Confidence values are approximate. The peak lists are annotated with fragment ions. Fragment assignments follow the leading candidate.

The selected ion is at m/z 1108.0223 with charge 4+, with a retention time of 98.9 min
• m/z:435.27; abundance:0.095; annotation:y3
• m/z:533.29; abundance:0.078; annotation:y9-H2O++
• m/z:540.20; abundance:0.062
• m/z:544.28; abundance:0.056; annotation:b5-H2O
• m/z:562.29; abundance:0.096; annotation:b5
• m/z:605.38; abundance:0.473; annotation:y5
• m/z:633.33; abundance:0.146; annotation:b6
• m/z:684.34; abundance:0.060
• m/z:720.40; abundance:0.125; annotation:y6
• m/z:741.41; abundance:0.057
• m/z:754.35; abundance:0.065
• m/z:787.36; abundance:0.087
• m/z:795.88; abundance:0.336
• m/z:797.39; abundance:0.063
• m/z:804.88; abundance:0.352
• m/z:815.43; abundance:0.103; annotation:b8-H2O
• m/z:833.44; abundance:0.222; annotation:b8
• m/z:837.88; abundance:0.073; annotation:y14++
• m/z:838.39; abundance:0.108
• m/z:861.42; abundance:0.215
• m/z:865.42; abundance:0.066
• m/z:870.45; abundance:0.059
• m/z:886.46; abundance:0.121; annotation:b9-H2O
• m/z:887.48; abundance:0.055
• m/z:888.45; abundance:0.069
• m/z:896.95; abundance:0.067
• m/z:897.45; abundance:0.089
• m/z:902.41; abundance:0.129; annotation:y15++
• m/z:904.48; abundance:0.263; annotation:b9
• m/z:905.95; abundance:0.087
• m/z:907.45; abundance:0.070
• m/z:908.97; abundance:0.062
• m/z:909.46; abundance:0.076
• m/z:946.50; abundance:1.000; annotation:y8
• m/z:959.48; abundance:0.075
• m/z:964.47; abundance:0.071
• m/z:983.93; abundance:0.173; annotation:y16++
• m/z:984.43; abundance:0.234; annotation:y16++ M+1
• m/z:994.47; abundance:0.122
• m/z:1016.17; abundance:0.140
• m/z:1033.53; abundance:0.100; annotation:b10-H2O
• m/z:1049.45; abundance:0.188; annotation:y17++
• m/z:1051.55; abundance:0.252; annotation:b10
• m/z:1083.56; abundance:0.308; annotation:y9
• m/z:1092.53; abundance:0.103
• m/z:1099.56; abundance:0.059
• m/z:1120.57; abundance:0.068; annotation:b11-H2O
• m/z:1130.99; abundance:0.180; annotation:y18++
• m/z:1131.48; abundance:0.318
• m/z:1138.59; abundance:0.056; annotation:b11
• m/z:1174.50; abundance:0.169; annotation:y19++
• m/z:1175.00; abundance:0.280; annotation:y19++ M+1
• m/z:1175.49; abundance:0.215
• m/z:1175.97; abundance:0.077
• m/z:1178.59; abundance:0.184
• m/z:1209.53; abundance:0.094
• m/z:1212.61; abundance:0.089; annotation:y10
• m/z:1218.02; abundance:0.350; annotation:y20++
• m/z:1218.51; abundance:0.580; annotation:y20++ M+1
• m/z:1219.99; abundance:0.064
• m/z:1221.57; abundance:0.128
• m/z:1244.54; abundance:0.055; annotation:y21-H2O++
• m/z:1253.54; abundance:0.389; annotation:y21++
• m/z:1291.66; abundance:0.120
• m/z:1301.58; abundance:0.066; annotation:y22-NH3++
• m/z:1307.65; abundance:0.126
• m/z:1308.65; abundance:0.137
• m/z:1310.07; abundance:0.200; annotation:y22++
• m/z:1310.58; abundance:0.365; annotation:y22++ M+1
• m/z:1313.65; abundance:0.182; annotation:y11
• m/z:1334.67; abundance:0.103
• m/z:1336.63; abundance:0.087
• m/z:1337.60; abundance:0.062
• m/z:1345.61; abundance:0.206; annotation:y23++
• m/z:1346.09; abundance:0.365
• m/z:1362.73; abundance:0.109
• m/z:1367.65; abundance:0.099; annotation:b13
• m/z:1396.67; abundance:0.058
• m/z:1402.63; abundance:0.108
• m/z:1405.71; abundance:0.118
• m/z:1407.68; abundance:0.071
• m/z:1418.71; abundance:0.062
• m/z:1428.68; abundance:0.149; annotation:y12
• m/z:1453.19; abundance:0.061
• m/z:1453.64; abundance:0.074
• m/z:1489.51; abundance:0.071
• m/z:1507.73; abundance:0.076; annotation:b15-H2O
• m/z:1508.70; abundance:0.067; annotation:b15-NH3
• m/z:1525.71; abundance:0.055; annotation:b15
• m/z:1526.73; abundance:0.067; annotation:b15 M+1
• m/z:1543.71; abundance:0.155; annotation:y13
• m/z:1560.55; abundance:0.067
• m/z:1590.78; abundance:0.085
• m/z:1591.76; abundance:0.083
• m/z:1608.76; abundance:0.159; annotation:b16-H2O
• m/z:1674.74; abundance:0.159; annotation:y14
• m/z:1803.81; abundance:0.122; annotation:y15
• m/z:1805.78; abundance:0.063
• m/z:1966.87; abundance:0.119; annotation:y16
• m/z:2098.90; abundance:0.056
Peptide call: YPTSIASLAFSNDGTTLAIASSYMYEMDDTEHPEDGIFIR (0.90)
PTMs: none | Chemical formula: C195H290N46O68S2 | Monoisotopic mass: 4428.0090 Da | Mass error: +11.5 ppm | Intensity explained: 60% | Bond coverage: 27 of 39 | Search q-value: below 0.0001 | Protein: Mitotic checkpoint protein BUB3 (BUB3, O43684) | Position in protein: 275-314 | Organism: Homo sapiens | Measured neutral mass: 4428.060 Da | Order not shown by the fragments: Y1-I5, S7-L8, N12-D13, G14-T15, T16-L17, P33-E34, G36-I37, F38-R40

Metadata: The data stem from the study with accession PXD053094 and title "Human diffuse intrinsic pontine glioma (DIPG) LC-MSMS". In terms of species, the sample is from Homo sapiens. The sample: material: anti-Flag immunoprecipitate from whole-cell lysate; extract: Flag affinity pull-down, SDS-PAGE gel bands. Protein digestion was performed with trypsin. These are HCD spectra acquired on Q Exactive HF.